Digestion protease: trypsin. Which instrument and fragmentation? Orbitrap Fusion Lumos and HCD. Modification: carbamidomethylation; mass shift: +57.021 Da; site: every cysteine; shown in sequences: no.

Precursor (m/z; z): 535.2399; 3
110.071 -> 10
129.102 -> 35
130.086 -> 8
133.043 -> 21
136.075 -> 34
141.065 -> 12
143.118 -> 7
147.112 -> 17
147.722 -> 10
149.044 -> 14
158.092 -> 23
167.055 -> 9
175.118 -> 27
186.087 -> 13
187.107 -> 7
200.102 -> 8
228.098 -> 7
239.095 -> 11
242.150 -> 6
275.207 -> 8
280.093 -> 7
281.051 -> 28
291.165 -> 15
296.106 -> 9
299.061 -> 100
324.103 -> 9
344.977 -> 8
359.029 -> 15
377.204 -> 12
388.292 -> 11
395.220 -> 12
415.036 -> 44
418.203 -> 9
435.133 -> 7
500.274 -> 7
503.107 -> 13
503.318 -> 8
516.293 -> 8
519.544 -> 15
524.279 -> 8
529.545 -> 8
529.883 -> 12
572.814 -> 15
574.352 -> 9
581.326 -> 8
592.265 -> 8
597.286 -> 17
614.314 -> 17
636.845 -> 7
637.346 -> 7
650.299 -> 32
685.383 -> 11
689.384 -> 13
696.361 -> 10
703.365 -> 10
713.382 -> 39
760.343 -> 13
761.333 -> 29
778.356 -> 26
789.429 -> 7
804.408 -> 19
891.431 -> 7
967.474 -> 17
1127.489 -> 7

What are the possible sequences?
NAQYCYDDADLKK
Conf.: 99%

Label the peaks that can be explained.
129.10 → y1-H2O
130.09 → y1-NH3
133.04 → immonium C(cam)
136.08 → immonium Y
147.11 → y1
158.09 → a2
186.09 → b2
275.21 → y2
388.29 → y3
503.32 → y4
574.35 → y5
689.38 → y6
804.41 → y7
967.47 → y8
1127.49 → y9

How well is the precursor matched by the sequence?
Taking 535.2401 as the calculated m/z, the error equals -0.3 ppm.